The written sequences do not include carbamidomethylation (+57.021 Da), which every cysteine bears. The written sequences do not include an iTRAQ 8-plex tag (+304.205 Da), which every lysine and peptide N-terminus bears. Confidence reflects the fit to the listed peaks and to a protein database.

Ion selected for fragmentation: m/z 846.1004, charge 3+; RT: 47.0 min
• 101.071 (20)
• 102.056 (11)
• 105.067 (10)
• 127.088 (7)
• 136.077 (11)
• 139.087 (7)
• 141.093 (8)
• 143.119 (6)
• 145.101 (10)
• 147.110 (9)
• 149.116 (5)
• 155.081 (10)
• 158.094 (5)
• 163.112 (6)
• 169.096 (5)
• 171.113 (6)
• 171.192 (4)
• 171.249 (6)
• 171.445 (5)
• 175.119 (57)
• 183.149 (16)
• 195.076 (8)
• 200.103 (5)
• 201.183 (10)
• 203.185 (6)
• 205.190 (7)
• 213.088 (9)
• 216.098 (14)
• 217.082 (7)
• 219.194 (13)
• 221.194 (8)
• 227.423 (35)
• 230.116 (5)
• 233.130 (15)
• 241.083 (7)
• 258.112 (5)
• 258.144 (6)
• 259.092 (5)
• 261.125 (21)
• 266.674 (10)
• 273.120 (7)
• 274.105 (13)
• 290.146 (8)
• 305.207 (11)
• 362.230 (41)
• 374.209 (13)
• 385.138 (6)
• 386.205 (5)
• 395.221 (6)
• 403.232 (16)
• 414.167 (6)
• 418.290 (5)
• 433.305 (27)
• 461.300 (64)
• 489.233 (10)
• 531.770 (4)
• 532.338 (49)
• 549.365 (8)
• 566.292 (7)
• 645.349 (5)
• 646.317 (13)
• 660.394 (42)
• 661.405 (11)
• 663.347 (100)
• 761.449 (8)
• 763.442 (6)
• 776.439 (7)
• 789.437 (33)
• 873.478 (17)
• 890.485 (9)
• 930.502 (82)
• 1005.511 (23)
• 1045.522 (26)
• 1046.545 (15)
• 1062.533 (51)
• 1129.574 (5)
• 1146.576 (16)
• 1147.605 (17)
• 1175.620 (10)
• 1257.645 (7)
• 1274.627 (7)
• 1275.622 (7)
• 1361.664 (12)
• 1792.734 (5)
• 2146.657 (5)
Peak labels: y1 (175.119); y2 (290.146); y3 (403.232); y4 (566.292); y5 (663.347); y6 (776.439); y7 (873.478); y8 (930.502); y9 (1045.522); y10 (1146.576); y11 (1274.627); y12 (1361.664); b1 (362.230); b2 (461.300); b3 (532.338); b4 (660.394); b5 (789.437); b6 (890.485); b7 (1005.511); b8 (1062.533); b9 (1175.620); y1-NH3 (158.094); y2-NH3 (273.120); y3-NH3 (386.205); y5-NH3 (646.317); a2 (433.305); int(GP-CO) (127.088); int(VA-CO) (143.119); int(GP) (155.081); int(VA) (171.113); int(AQ) (200.103); int(SQ) (216.098); int(TD) (217.082); int(GLS) (258.144); int(TDG) (274.105); int(LPY) (374.209); int(PYLD) (489.233); Q immonium (101.071); E immonium (102.056); Y immonium (136.077); y11 13C (1275.622)
Putative peptide: GVAQETDGLSQTDGPLPYLDR
ID confidence: very high
Mods: only the fixed ones
Calculated mass: 2535.2760 Da
Precursor error: +1.3 ppm
Share of listed intensity explained: 70%
Backbone bonds with an ion: 20 of 20
From protein: Phospholipid-transporting ATPase (ATP11C, A0A452E179)
Position in protein: 436-456
Organism: Capra hircus
Measured neutral mass: 2535.279 Da
Order taken from the database: none

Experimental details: Material from Capra hircus was analysed. Sample details: strain: Anhui white goat; material: ovary; itraq mix: prepubertal and pubertal ovaries. Digestion of the proteins employed trypsin. The data come from Q Exactive HF.